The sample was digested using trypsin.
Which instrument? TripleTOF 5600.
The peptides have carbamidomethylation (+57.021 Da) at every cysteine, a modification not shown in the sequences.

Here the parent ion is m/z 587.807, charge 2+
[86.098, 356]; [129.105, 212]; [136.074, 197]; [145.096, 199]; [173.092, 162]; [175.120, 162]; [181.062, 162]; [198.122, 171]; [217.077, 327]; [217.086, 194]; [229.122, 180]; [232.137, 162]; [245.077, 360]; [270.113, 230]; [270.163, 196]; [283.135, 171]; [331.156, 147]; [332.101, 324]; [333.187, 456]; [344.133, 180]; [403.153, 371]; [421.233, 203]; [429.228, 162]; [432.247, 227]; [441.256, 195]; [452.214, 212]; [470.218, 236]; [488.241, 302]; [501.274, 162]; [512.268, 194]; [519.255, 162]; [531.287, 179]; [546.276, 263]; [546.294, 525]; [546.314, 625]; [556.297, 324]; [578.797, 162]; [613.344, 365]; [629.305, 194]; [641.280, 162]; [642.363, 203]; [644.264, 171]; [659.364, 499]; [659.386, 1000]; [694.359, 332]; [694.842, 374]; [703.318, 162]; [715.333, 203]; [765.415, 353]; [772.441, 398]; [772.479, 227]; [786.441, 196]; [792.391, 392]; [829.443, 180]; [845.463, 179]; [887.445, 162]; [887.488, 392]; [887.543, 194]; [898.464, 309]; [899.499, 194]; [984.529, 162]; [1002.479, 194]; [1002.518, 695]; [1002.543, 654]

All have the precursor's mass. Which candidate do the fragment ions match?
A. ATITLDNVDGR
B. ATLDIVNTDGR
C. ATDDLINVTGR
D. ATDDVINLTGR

C

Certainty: very strong
Identified fragments: 86.10 (imm. L/I) | 145.10 (a2+) | 173.09 (b2+) | 175.12 (y1+) | 232.14 (y2+) | 270.11 (b3-H2O+) | 333.19 (y3+) | 403.15 (b4+) | 546.29 (y5+) | 578.80 (precursor-H2O++) | 629.31 (b6+) | 642.36 (y6-NH3+) | 659.39 (y6+) | 772.48 (y7+) | 887.49 (y8+) | 984.53 (y9-H2O+) | 1002.52 (y9+)